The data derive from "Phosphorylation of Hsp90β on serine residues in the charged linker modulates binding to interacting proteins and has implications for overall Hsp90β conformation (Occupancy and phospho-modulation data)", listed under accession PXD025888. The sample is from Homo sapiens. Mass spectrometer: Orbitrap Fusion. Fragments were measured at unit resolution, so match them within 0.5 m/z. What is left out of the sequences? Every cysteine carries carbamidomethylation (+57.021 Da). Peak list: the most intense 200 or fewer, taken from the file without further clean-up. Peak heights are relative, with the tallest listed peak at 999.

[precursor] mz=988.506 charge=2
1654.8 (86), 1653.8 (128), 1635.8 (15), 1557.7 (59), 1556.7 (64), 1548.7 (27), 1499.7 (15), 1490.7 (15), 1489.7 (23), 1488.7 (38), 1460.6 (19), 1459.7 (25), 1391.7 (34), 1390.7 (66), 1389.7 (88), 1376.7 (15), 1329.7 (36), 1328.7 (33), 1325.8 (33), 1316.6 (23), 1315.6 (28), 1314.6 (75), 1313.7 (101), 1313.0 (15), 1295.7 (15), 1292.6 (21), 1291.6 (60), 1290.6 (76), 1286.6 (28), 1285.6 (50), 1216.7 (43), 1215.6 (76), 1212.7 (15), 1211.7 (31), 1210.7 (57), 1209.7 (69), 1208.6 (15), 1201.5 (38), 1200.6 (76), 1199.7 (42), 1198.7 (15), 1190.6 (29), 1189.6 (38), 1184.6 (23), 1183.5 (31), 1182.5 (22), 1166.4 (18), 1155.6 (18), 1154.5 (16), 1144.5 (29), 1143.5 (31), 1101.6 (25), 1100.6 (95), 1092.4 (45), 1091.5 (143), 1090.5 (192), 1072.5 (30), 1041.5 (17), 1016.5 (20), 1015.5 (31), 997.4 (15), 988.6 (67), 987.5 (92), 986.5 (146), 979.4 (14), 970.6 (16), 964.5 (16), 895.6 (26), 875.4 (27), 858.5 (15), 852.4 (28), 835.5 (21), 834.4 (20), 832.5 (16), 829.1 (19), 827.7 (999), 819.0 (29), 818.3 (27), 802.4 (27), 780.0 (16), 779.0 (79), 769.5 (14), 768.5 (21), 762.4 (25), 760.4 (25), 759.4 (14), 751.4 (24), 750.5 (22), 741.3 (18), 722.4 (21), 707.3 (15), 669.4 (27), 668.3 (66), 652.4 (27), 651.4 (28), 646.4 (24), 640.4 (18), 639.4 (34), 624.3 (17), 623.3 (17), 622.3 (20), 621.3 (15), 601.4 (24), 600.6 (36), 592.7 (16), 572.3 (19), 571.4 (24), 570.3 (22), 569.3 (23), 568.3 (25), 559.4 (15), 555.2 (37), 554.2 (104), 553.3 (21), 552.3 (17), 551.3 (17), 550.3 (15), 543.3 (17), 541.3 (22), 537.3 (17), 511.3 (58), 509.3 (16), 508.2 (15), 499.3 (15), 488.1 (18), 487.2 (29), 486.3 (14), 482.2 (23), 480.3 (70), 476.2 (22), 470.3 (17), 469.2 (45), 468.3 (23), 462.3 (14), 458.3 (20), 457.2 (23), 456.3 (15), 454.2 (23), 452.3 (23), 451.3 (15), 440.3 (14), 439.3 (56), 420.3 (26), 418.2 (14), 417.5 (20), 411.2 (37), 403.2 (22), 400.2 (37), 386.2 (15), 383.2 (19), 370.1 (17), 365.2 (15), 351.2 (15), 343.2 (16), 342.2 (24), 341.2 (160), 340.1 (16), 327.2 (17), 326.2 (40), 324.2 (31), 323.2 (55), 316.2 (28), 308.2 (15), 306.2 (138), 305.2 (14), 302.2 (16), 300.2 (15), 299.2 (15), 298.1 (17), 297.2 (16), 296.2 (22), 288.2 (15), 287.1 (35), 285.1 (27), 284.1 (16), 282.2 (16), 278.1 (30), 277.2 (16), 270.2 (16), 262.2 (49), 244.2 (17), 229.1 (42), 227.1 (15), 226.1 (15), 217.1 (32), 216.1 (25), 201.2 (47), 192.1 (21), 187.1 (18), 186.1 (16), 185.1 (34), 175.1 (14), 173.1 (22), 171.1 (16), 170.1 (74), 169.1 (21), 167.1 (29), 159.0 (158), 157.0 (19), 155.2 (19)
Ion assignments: y2+ +WK[Label:13C(6)15N(2)] at 341.2, y3+ +I at 454.2, y4+ +G at 511.3, y5+ +Q at 639.4, y6+ +Y at 802.4, y9+ +NPS at 1100.6, y10+ +D at 1215.6, y11+ +I at 1328.7, y12+ +M at 1459.7, y13+ +P at 1556.7, y14+ +P at 1653.8, y14++ at 827.7, b3+ +WK[Label:13C(6)15N(2)]P at 420.3, y5-NH3+ at 622.3, b2-NH3+ at 306.2, b3-NH3+ at 403.2, y5+ M+1 at 640.4, y9+ M+1 at 1101.6, y10+ M+1 at 1216.7, y12+ M+1 at 1460.6, y13+ M+1 at 1557.7, y14+ M+1 at 1654.8
Putative IDs:
  WK[Label:13C(6)15N(2)]PPMIDNPSYQGIWK[Label:13C(6)15N(2)] - 0.99
Modifications: a heavy SILAC label on K2 and a heavy SILAC label on K16; Formula: C81[13C]12H134N18[15N]4O23S; Calculated mass: 1974.9997 Da; Explained intensity: 28%; Bond coverage: 11 of 15; Observed mass: 1974.997 Da; Residues the ladder does not order: W1-K2, N8-S10, W15-K16